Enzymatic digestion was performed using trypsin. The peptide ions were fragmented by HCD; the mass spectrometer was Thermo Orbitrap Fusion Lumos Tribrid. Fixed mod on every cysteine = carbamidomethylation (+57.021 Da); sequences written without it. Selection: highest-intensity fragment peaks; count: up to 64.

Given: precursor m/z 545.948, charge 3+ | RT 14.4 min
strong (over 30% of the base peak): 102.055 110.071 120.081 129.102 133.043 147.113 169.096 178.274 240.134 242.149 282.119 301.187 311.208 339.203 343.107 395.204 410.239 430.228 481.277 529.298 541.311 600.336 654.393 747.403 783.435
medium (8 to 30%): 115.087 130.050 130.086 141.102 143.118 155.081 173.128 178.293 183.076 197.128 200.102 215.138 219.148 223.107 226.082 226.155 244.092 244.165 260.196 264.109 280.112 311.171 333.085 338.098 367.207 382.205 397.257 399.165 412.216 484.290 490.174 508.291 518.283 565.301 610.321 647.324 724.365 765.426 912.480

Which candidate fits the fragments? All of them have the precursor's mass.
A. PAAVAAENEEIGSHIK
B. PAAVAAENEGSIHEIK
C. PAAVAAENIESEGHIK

Best fit: A
The number of matched b and y ions is 15 for A, 11 for B and 11 for C.

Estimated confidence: very strong
Assignments: [(541.311, "y5"), (240.134, "b3"), (654.393, "y6"), (102.055, "Imm-E"), (339.203, "b4"), (410.239, "b5"), (129.102, "y1-H2O"), (395.204, "internal-IGSH"), (242.149, "internal-AAV"), (282.119, "internal-GSH"), (481.277, "b6"), (110.071, "Imm-H"), (147.113, "y1"), (169.096, "b2"), (311.208, "a4"), (783.435, "y7"), (141.102, "a2"), (912.480, "y8"), (610.321, "b7"), (260.196, "y2"), (130.086, "y1-NH3"), (724.365, "b8"), (765.426, "y7-H2O"), (397.257, "y3"), (264.109, "internal-GSH-H2O"), (484.290, "y4")]